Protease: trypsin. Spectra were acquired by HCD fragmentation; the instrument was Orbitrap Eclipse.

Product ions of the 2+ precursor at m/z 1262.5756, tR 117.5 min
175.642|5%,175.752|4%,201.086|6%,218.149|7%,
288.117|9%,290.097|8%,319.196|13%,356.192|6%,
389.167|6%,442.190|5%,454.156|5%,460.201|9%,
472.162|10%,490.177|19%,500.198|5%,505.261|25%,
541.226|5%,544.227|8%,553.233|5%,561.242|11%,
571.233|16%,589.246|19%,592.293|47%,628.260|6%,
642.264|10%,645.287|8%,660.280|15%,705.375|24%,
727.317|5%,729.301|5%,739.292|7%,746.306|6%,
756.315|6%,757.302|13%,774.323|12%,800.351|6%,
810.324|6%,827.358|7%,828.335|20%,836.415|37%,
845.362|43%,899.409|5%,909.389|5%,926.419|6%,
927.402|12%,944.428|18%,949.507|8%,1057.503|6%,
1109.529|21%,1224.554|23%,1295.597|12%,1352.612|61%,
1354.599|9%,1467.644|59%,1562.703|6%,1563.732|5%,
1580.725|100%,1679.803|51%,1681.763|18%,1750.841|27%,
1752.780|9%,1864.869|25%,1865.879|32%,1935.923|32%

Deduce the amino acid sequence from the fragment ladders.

The uncharged mass of the precursor at m/z 1262.5756 (2+) is 2523.137 Da.

Starting from water plus a proton (19.018), the y series reads from the C-terminus:
y2 218.149: +199.131 = a mass that would fit A + K
y3 319.196: +101.047 = T
y(n) 505.261: +186.065 = a mass that would fit W, or A + D, or E + G
y(n) 592.293: +87.032 = S
y(n) 705.375: +113.082 = L/I
y(n) 836.415: +131.040 = M
y(n) 949.507: +113.092 = L/I
y(n) 1109.529: +160.022 = C(+57.02)
y(n) 1224.554: +115.025 = D
y(n) 1295.597: +71.043 = A
y(n) 1352.612: +57.015 = G
y(n) 1467.644: +115.032 = D
y(n) 1580.725: +113.081 = L/I
y(n) 1679.803: +99.078 = V
y(n) 1750.841: +71.038 = A
y(n) 1864.869: +114.028 = N
y(n) 1935.923: +71.054 = A
Gap from the last y ion to MH+: 588.22 = residues not identified by this step

b series, N-terminal residue first, counted from a proton (1.007):
b2 201.086: +200.079 = a mass that would fit A + E
b3 288.117: +87.031 = S
b5 490.177: +202.060 = a mass that would fit A + M, or D + S
b6 589.246: +99.069 = V
b7 660.280: +71.034 = A
b8 774.323: +114.043 = N
b9 845.362: +71.039 = A
b10 944.428: +99.066 = V
b11 1057.503: +113.075 = L/I

So far the sequence reads [gap 200.079]S[gap 202.060]VANAVLDGADC[+57.0215]LMLS[gap 186.065]T[gap 199.131], with masses in place of the unread parts. L is written for L/I.

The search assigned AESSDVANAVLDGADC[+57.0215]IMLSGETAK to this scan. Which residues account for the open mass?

The gap of 200.079 is AE, calculated 200.080.
The gap of 202.060 is SD, calculated 202.059.
The gap of 186.065 is GE, calculated 186.064.
The gap of 199.131 is AK, calculated 199.132.
Calculated mass 2523.147 Da; observed 2523.137 Da.

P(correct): 0.99
Explained peaks: {"1580.725": "y15", "1352.612": "y13", "1467.644": "y14", "1679.803": "y16", "592.293": "y6", "845.362": "b9", "836.415": "y8", "1865.879": "y18 isotope", "1935.923": "y19", "1750.841": "y17", "505.261": "y5", "1864.869": "y18", "705.375": "y7", "1224.554": "y11", "1109.529": "y10", "828.335": "b9-NH3", "589.246": "b6", "490.177": "b5", "944.428": "b10", "571.233": "b6-H2O", "660.280": "b7", "319.196": "y3", "757.302": "b8-NH3", "774.323": "b8", "927.402": "b10-NH3", "1295.597": "y12", "642.264": "b7-H2O", "472.162": "b5-H2O", "288.117": "b3", "290.097": "internal SSD", "949.507": "y9", "218.149": "y2", "827.358": "b9-H2O", "926.419": "b10-H2O", "201.086": "b2", "756.315": "b8-H2O", "1562.703": "y15-H2O", "389.167": "internal SSDV", "1057.503": "b11", "356.192": "internal VANA"}